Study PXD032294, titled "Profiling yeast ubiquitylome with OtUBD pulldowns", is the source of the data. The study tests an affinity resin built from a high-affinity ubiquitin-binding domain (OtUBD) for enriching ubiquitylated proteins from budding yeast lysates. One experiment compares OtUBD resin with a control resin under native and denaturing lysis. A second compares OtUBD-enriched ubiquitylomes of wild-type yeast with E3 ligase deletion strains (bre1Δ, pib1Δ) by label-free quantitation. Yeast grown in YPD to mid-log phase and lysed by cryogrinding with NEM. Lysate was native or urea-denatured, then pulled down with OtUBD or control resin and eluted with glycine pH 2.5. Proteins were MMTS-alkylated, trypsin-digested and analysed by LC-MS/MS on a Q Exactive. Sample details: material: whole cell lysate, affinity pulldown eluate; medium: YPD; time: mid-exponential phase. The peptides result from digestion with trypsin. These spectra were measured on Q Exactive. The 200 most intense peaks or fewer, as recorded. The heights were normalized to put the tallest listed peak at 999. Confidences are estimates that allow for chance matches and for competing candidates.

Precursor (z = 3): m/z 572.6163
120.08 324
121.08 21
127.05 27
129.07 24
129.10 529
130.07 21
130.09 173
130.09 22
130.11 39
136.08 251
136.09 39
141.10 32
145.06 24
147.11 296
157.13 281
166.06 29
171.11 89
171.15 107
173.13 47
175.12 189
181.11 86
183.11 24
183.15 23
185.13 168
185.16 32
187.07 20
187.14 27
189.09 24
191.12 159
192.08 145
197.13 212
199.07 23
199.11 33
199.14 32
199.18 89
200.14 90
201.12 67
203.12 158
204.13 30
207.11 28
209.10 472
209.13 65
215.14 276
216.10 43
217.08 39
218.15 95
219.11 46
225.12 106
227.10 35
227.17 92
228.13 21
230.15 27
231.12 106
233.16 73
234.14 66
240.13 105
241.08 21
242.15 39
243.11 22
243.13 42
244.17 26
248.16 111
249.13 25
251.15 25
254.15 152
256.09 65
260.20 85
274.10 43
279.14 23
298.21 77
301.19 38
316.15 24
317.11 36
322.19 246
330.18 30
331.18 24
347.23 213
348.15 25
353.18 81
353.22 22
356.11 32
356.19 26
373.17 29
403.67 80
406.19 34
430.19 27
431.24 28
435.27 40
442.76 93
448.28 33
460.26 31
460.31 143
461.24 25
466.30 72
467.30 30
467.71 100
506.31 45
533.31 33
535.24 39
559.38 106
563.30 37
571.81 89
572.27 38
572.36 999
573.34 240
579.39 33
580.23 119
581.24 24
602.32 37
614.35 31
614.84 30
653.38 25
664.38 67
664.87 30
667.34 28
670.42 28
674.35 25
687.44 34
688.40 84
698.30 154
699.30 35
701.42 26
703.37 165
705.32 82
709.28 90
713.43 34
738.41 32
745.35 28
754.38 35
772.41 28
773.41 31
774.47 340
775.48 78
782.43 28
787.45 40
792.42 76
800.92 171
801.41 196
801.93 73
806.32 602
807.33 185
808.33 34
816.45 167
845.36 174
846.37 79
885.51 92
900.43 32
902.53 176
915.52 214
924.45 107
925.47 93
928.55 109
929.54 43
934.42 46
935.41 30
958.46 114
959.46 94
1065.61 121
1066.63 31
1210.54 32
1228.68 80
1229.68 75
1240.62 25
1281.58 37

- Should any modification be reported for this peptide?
  Yes, it is modified: methylthio (MMTS) blocking on C11.

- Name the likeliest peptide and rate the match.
  AHLLAFEKPEC[+45.9877]AGQR
Confidence: high, 99%
Lower-ranked matches: none close

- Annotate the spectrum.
  imm(F) at 120.08 | imm(F) isotope at 121.08 | y1 at 175.12 | a2 at 181.11 | b2 at 209.10 | int(LLA) at 298.21 | b3 at 322.19 | int(AFE) at 348.15 | y7 2+ at 403.67 | y4 at 431.24 | b4 at 435.27 | y8 2+ at 467.71 | b5 at 506.31 | y5 at 580.23 | b6 at 653.38 | y6 at 709.28 | y13 2+ at 754.38 | b7 at 782.43 | y7 at 806.32 | y7 isotope at 807.33 | y7 2nd isotope at 808.33 | y8 at 934.42 | y10 at 1210.54 | y11 at 1281.58

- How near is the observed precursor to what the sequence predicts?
  From the calculated m/z, 572.6167, an error of -0.7 ppm follows.

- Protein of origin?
  Putative uncharacterized oxidoreductase YGL039W (YGL039W, P53183), residues 253 to 267.

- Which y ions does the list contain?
  y1, y4, y5, y6, y7, y8, y10, y11 and y13.

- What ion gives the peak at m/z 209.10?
  That peak, m/z 209.10, is b2: the first 2 residues (AH), charge 1+.